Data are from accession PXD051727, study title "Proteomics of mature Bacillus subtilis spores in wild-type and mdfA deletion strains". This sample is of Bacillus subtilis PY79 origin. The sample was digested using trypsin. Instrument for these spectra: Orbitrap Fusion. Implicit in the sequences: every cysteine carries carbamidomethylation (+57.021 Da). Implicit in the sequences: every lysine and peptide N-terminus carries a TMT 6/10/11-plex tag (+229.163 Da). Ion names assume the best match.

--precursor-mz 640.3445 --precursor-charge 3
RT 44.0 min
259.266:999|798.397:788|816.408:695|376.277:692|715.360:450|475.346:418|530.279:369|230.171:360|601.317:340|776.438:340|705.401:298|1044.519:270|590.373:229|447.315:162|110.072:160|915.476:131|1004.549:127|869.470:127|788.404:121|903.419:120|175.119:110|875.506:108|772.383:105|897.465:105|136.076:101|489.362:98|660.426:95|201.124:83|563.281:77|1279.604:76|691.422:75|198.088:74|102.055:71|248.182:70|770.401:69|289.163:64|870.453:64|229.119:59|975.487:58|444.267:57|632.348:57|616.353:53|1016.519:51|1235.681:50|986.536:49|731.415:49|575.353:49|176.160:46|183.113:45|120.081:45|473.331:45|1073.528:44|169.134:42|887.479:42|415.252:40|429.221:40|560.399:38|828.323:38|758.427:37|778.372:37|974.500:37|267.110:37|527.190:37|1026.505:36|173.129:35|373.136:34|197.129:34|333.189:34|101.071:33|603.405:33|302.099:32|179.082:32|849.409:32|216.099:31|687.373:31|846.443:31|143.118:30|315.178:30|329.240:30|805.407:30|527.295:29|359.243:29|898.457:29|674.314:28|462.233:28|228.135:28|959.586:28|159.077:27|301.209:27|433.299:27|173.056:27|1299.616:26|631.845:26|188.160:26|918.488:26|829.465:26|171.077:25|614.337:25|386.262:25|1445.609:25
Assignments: y1+ +K = 376.277; y2+ +V = 475.346; y3+ +D = 590.373; y4+ +D = 705.401; y5+ +A = 776.438; y6+ +V = 875.506; y7+ +E = 1004.549; b1+ +A = 301.209; b2+ +N = 415.252; b3+ +D = 530.279; b4+ +A = 601.317; b5+ +N = 715.360; b6+ +T = 816.408; b7+ +V = 915.476; b8+ +E = 1044.519; y5-H2O+ = 758.427; y7-H2O+ = 986.536; b6-H2O+ = 798.397; b7-H2O+ = 897.465; b7-NH3+ = 898.457; b8-H2O+ = 1026.505; a7+ = 887.479; a8+ = 1016.519; internal-TV-CO = 173.129; internal-TV-H2O = 183.113; internal-NT-H2O = 198.088; internal-TV = 201.124; internal-NT = 216.099; internal-VE = 229.119; internal-ADD = 302.099; immonium E = 102.055; intact tag = 230.171
Putative IDs:
1. ANDANTVEVADDVK (0.99)
Formula: C75[13C]8H137N19[15N]2O30; Theoretical neutral mass: 1918.0049 Da; Precursor mass error: +3.5 ppm; Explained intensity: 59%; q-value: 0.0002; Organism: Bacillus subtilis; Order taken from the database: none